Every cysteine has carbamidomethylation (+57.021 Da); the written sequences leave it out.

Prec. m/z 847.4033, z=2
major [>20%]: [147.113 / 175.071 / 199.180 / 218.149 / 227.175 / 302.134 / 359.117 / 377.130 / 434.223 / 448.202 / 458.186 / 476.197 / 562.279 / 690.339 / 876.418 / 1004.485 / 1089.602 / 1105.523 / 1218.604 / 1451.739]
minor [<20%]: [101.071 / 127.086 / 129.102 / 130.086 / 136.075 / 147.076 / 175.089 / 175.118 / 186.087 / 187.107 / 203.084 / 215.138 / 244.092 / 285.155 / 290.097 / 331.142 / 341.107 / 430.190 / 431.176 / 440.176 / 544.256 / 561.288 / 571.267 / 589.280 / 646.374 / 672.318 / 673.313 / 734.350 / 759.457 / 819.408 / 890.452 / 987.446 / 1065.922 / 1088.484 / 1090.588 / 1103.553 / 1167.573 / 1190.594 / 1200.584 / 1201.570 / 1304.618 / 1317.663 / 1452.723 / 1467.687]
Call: SSSDVLTQWQQSEAK
Certainty: near certain
Also possible: none in contention
Mods: none | Calculated mass: 1692.7955 Da | Error: -2.0 ppm | Share of listed intensity explained: 62% | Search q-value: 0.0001 | Order taken from the database: S3-D4, T7-Q8, W9-Q10, S12-E13
Labelled peaks: 101.071 -> immonium Q; 129.102 -> y(1)-H2O; 130.086 -> y(1)-NH3; 147.076 -> a(2); 147.113 -> y(1); 175.071 -> b(2); 215.138 -> int LT; 218.149 -> y(2); 244.092 -> b(3)-H2O; 290.097 -> int SSD; 302.134 -> int SDV; 359.117 -> b(4)-H2O; 377.130 -> b(4); 434.223 -> y(4); 448.202 -> a(5); 458.186 -> b(5)-H2O; 476.197 -> b(5); 544.256 -> y(9)-H2O^2+; 561.288 -> a(6); 562.279 -> y(5); 571.267 -> b(6)-H2O; 589.280 -> b(6); 672.318 -> b(7)-H2O; 673.313 -> y(6)-NH3; 876.418 -> y(7); 987.446 -> b(9)-NH3; 1088.484 -> y(9)-NH3; 1105.523 -> y(9); 1200.584 -> y(10)-H2O; 1201.570 -> y(10)-NH3; 1218.604 -> y(10); 1317.663 -> y(11)

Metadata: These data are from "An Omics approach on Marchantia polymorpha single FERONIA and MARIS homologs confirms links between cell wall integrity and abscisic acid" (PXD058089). The sample material stems from Marchantia polymorpha. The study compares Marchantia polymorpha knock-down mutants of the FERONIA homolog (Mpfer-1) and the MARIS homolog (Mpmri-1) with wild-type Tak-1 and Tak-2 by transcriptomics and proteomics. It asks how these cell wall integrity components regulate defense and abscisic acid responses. The sample: run type: fraction series; material: thallus with rhizoids; pooled conditions: Tak-1, Tak-2, Mpfer-1, Mpmri-1; extract: strong cation exchange fractionation; fraction: SCX fraction 5. Proteolysis: trypsin. Instrument: Q Exactive Plus; fragmentation: HCD.